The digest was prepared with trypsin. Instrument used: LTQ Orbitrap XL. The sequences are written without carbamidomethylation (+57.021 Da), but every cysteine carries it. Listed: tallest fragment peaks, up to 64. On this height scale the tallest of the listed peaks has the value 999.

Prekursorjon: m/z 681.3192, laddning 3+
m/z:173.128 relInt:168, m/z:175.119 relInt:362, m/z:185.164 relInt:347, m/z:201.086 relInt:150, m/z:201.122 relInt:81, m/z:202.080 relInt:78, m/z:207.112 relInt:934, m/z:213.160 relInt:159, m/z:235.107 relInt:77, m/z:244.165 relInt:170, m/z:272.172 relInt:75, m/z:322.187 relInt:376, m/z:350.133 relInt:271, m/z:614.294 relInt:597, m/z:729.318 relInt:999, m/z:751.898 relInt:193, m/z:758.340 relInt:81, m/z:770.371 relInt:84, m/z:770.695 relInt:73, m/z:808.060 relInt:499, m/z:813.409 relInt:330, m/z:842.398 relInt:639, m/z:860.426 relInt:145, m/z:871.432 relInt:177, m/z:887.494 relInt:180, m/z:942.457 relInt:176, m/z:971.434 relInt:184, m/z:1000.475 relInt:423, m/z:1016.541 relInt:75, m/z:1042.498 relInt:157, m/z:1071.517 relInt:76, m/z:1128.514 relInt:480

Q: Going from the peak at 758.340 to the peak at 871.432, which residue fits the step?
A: gap=113.092; residue=leucine or isoleucine (L/I); residue mass=113.084

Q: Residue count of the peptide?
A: 17 residues.

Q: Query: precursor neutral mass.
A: The calculation (m/z − 1.00728) × 3 returns 2040.936 Da.

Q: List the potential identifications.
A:
#1 AGLHEYSLEAELDYEFR: 99%

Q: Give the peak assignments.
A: {"internal SL-CO": 173.13, "y1": 175.12, "internal EA": 201.09, "internal SL": 201.12, "y2": 322.19, "y4": 614.29, "y5": 729.32, "b7": 758.34, "y6": 842.40, "b8": 871.43, "y7": 971.43, "b9": 1000.48, "y8": 1042.50, "b10": 1071.52}
Further peaks fit a co-eluting peptide: SFDAEGFADYLK (2+, m/z 681.81): b2 235.11, b3 350.13, y7 813.41, y8 942.46, y10 1128.51